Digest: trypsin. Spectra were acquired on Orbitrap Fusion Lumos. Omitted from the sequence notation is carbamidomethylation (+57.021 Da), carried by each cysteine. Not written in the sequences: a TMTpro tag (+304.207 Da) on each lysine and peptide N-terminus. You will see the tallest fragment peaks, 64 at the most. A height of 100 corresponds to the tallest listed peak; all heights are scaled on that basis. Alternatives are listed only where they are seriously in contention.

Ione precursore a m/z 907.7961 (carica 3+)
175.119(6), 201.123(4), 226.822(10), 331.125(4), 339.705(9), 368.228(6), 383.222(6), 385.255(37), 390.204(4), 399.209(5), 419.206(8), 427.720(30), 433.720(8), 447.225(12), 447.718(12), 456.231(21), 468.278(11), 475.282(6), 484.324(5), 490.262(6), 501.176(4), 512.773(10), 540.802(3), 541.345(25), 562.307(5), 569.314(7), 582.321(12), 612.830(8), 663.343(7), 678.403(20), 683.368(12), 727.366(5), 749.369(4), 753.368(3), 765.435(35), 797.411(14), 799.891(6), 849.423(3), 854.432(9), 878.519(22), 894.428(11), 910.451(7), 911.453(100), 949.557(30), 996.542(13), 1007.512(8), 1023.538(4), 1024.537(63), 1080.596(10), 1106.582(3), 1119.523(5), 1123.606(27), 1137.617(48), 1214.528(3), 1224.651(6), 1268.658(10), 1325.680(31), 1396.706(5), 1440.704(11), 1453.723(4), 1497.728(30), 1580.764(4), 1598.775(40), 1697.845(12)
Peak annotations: y1 +R at 175.12 | y3 +PL at 385.26 | y4 +V at 484.32 | y5 +G at 541.35 | y6 +H at 678.40 | y6^2+ at 339.71 | y7 +S at 765.44 | y7^2+ at 383.22 | y8 +L at 878.52 | y9 +A at 949.56 | y9^2+ at 475.28 | y10 +M at 1080.60 | y10^2+ at 540.80 | y11 +G at 1137.62 | y11^2+ at 569.31 | y12 +M at 1268.66 | y13 +G at 1325.68 | y13^2+ at 663.34 | y14 +D at 1440.70 | y15 +G at 1497.73 | y15^2+ at 749.37 | y16 +T at 1598.78 | y16^2+ at 799.89 | y17 +V at 1697.85 | y17^2+ at 849.42 | b1 +Y at 468.28 | b2 +N at 582.32 | b3 +T at 683.37 | b4 +N at 797.41 | b5 +G at 854.43 | b6 +G at 911.45 | b7 +I at 1024.54 | b8 +V at 1123.61 | b9 +T at 1224.65 | b11 +GD at 1396.71 | b12 +G at 1453.72 | b20^2+ at 1119.52 | y3-NH3 at 368.23 | y16-H2O at 1580.76 | b6-NH3 at 894.43 | b7-NH3 at 1007.51 | b8-NH3 at 1106.58 | a7 at 996.54 | internal VT at 201.12 | internal TGDG at 331.13
Proposed sequence: YNTNGGIVTGDGMGMALSHGVPLR (0.99)
Elemental formula: C110[13C]7H190N32[15N]2O36S2
Calculated mass: 2720.3699 Da
Intensity explained: 82%
Bond coverage: 22 of 23
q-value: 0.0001
Precursor neutral mass: 2720.366 Da
Residues the ladder does not order: P22-L23